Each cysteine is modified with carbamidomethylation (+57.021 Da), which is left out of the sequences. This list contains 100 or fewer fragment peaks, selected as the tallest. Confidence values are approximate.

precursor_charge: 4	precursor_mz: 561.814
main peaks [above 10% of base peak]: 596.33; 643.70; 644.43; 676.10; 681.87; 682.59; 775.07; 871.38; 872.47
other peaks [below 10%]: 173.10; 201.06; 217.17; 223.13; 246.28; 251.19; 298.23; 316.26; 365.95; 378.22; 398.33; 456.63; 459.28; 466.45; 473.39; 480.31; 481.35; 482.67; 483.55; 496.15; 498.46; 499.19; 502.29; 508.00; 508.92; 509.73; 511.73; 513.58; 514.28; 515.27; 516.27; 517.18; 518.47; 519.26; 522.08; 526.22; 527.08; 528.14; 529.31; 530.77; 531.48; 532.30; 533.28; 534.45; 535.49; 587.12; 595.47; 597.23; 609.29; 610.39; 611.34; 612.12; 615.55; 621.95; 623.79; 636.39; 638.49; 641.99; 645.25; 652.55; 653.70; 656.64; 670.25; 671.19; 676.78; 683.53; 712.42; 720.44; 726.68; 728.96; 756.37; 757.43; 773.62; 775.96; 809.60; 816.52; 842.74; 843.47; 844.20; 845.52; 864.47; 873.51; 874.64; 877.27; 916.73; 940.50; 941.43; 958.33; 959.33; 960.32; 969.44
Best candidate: SLDPFK[Label:13C(6)15N(2)]PFIIFSNR[Label:13C(6)15N(4)]HEIR[Label:13C(6)15N(4)]
Probability: 0.99
Chemical formula: C86[13C]18H158N18[15N]10O26 | Monoisotopic mass: 2243.2209 Da | Explained intensity: 10% | Bonds covered: 4 of 17 | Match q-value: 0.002 | Taxon: Homo sapiens | Neutral mass: 2243.227 Da
Assigned peaks: 596.33: y9(2+) | 775.07: y12(2+) | 201.06: b2 | 316.26: b3 | 676.10: y16-18(3+) | 173.10: a2

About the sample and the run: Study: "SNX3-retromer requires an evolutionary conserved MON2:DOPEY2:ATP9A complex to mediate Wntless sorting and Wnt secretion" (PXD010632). The sample was prepared from Homo sapiens. Experimental condition: strain: RPE-1; material: cell lysate; extract: GFP nanotrap immunoprecipitation; silac channels: GFP (light), GFP-SNX3 (medium), GFP-SNX12 (heavy). The digesting enzyme was trypsin. Precursors were fragmented using CID; instrument: LTQ Orbitrap Velos. Expect fragment mass errors of up to 0.5 m/z.